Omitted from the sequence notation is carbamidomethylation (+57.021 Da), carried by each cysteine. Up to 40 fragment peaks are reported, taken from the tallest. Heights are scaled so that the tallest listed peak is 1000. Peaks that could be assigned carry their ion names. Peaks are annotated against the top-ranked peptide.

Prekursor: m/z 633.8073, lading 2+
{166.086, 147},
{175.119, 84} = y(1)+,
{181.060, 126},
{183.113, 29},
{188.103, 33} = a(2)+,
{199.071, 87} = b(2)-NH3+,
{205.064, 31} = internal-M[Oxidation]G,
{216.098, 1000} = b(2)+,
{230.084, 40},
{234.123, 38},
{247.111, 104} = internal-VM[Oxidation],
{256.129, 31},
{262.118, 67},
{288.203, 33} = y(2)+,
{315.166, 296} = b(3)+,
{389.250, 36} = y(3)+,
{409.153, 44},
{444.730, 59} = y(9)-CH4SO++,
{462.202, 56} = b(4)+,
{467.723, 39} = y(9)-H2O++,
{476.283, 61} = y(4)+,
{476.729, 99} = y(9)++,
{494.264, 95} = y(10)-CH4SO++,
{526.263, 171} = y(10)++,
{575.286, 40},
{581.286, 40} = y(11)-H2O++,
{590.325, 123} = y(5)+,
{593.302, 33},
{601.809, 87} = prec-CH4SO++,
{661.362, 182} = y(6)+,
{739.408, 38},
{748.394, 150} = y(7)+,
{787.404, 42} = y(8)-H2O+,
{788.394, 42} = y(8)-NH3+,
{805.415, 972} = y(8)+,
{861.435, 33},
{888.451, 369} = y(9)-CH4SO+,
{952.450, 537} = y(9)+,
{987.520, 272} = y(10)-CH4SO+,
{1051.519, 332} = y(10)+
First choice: SQVM[Oxidation]GSANSTLR [high, 99%]
Formula: C49H87N17O20S
Theoretical neutral mass: 1265.6034 Da
Precursor error: -2.6 ppm
Intensity explained: 89%
Bond coverage: 10 of 11
Protein: G-protein coupled receptor family C group 5 member C (GPRC5C, Q9NQ84)
Location: 398-409
Measured neutral mass: 1265.600 Da

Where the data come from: Sample origin: Homo sapiens. Peptide fragmentation: HCD.